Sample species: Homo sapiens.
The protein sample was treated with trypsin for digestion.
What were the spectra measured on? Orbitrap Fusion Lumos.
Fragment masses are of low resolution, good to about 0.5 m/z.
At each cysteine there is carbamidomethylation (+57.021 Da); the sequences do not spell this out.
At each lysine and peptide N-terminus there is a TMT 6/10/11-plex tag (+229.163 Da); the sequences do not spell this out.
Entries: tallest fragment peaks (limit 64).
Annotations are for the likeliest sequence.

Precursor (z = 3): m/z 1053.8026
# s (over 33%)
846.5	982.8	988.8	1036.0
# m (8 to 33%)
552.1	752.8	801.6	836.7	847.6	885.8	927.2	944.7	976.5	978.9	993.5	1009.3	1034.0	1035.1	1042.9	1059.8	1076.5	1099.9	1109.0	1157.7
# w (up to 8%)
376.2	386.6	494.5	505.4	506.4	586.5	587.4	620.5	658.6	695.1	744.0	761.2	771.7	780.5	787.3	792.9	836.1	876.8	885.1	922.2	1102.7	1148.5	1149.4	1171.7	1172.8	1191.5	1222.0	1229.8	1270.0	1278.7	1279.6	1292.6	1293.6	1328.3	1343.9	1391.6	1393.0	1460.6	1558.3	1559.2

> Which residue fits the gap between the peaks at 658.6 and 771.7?
For a gap of 113.1, the match is leucine or isoleucine (L/I), with residue mass 113.1.

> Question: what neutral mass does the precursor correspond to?
In daltons, 3158.386, from (m/z − 1.00728) × 3.

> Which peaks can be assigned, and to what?
376.2,y1
505.4,y2
620.5,y3
846.5,y5
1076.5,y7
1191.5,y8
1292.6,y9
1391.6,y10
658.6,b2
771.7,b3
1102.7,b6
552.1,b6²⁺
744.0,b9²⁺
801.6,b10²⁺
885.1,b11²⁺
1042.9,b14²⁺
1157.7,b16²⁺
1328.3,b19²⁺
1460.6,y11-H3PO4
1171.7,b7-H3PO4
586.5,b7-H3PO4²⁺
695.1,b9-H3PO4²⁺
752.8,b10-H3PO4²⁺
836.1,b11-H3PO4²⁺
885.8,b12-H3PO4²⁺
993.5,b14-H3PO4²⁺
1109.0,b16-H3PO4²⁺
1148.5,b16-H2O²⁺
1343.9,b20-H3PO4²⁺
506.4,y2+i
847.6,y5+i
1293.6,y9+i

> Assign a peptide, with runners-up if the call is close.
KAISEDS(+79.97)GCDS(+79.97)VTDTEPEDEK
Confidence: 0.90
Other possibilities: KAIS(+79.97)EDSGCDS(+79.97)VTDTEPEDEK (0.05)

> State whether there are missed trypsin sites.
1, located after K1.

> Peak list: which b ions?
b2, b3, b6, b9, b10, b11, b14, b16 and b19.

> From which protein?
Phosphoinositide 3-kinase adapter protein 1 (PIK3AP1, Q6ZUJ8), residues 139 to 159.